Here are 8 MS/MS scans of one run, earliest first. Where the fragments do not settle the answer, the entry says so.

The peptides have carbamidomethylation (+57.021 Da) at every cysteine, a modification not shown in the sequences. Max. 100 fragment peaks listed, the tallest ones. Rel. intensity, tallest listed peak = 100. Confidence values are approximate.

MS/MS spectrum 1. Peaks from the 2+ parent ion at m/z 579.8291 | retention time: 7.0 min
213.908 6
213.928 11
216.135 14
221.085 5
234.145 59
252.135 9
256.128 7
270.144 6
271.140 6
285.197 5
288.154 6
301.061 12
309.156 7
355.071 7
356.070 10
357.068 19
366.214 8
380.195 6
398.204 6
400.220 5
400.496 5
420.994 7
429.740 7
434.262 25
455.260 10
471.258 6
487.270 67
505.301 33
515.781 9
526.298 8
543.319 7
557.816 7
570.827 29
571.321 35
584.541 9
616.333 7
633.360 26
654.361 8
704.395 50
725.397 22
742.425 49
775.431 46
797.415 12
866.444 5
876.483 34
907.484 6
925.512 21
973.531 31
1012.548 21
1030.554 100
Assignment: KGPTAAQAK[Lactyl]SK
Confidence: 90%
Explained intensity: 78%; Precursor neutral mass: 1157.644 Da; Residues whose order the peaks leave open: none
Labelled peaks: 234.15: y2; 434.26: y3; 505.30: y4; 633.36: y5; 704.40: y6; 775.43: y7; 876.48: y8; 973.53: y9; 487.27: y9²⁺; 1030.55: y10; 515.78: y10²⁺; 455.26: b5; 526.30: b6; 654.36: b7; 725.40: b8; 925.51: b9; 1012.55: b10; 216.14: y2-H2O; 616.33: y5-NH3; 429.74: y8-H2O²⁺; 366.21: b4-H2O; 570.83: precursor-H2O²⁺; 571.32: precursor-NH3²⁺; 252.14: PTA-H2O internal; 256.13: GPT internal; 270.14: PTA internal; 271.14: AAQ internal; 288.15: K[Lactyl]S internal; 400.22: QAK[Lactyl] internal; 471.26: AQAK[Lactyl] internal

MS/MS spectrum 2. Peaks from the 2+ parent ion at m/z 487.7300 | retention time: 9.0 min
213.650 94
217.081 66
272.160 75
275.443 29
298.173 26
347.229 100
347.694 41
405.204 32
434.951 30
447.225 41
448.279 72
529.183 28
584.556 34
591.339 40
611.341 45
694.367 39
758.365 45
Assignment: TDM[Oxidation]YTK[Lactyl]K
Confidence: 80%
Other possibilities: TDM[Oxidation]YTKK[Lactyl] - 5%
Precursor neutral mass: 973.445 Da
Labelled peaks (best match): 347.23: y2; 448.28: y3; 611.34: y4; 758.37: y5; 217.08: b2

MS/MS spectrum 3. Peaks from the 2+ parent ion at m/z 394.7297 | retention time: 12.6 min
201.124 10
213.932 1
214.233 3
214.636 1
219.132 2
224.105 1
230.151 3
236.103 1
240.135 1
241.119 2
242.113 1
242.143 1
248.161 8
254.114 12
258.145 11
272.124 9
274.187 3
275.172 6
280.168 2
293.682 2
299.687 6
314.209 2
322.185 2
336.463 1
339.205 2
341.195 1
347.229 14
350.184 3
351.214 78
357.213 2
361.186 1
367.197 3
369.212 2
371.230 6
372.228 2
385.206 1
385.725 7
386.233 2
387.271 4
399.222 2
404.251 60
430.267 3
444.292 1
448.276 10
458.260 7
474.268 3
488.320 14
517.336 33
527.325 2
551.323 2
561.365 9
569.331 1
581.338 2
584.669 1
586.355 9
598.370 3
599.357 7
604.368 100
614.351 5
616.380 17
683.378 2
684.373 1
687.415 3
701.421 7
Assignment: SPSLGKK[Lactyl]
Confidence: 55%
Other possibilities: SPSLGK[Lactyl]K - 20%
Precursor neutral mass: 787.445 Da
Labelled peaks (best match): 219.13: y1; 347.23: y2; 404.25: y3; 517.34: y4; 604.37: y5; 701.42: y6; 351.21: y6²⁺; 272.12: b3; 385.21: b4; 201.12: y1-H2O; 586.36: y5-H2O; 293.68: y5-H2O²⁺; 254.11: b3-H2O; 367.20: b4-H2O; 357.21: a4; 385.73: precursor-H2O²⁺; 240.14: SLG-H2O internal; 258.15: SLG internal

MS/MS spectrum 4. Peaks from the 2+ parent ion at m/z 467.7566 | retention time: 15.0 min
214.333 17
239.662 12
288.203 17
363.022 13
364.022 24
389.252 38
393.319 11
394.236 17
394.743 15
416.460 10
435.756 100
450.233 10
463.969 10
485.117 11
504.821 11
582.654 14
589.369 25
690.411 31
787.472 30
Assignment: M[Oxidation]PTK[Lactyl]TLR
Confidence: 75%
Precursor neutral mass: 933.499 Da
Labelled peaks: 288.20: y2; 389.25: y3; 589.37: y4; 690.41: y5; 787.47: y6; 394.24: y6²⁺; 435.76: precursor-CH4SO²⁺

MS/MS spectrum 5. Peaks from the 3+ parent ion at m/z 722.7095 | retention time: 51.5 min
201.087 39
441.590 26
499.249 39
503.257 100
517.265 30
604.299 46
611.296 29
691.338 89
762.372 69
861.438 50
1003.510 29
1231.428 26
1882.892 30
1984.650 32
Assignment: STQTVAK[Lactyl]TTTAAAVASTGPSSR as its M+1 isotope
Confidence: 40%
Precursor neutral mass: 2165.107 Da (M+1 peak)
Labelled peaks: 503.26: y5; 604.30: y6; 691.34: y7; 762.37: y8; 861.44: y9; 1003.51: y11; 517.27: b5; 499.25: b5-H2O

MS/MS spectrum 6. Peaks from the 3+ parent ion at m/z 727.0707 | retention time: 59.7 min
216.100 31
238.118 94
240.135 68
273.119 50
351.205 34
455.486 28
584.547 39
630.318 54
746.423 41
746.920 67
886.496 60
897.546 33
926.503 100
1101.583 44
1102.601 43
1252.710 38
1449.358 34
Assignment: TNGLTK[Lactyl]PAALAAAPAKPGGAGGSK as its M+1 isotope
Confidence: 40%
Precursor neutral mass: 2178.190 Da (M+1 peak)
Labelled peaks: 630.32: y8; 746.42: y18²⁺; 216.10: b2; 273.12: b3; 926.50: b9; 1252.71: b13; 240.14: PAA internal; 746.92: y18²⁺ isotope

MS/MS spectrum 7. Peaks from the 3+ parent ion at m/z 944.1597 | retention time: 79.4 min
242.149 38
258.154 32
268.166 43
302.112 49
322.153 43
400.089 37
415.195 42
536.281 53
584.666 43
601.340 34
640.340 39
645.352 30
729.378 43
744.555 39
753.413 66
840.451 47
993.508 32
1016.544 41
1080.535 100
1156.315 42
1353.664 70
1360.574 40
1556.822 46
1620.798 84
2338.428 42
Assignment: LQQQAALSPTTAPAVSSVSK[Lactyl]QETIM[Oxidation]R
Confidence: 40%
Precursor neutral mass: 2829.457 Da
Labelled peaks: 322.15: y2; 536.28: y4; 993.51: y7; 1080.54: y8; 1353.66: y11; 1620.80: y14; 242.15: b2; 640.34: b6; 753.41: b7; 840.45: b8; 258.15: y2-CH4SO; 1556.82: y14-CH4SO; 268.17: PAV internal

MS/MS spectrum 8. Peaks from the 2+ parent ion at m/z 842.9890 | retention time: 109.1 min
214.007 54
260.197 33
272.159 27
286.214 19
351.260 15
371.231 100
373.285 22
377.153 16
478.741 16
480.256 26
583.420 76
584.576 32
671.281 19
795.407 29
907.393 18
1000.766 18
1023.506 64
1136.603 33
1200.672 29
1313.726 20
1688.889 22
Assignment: VAK[Lactyl]LDTSQWPLLLK as its M+1 isotope
Confidence: 40%
Precursor neutral mass: 1683.963 Da (M+1 peak)
Labelled peaks: 260.20: y2; 373.29: y3; 583.42: y5; 1200.67: y10; 1313.73: y11; 371.23: b3

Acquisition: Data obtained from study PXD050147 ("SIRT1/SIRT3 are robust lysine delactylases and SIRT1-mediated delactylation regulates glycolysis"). The material is from Homo sapiens. Conditions of this sample: strain: HepG2; material: cells; health: hepatoblastoma; genotype: wild type; extract: lysine lactylation peptide enrichment (pan anti-Kla). The enzyme used for digestion was trypsin. Acquired on Q Exactive HF with HCD.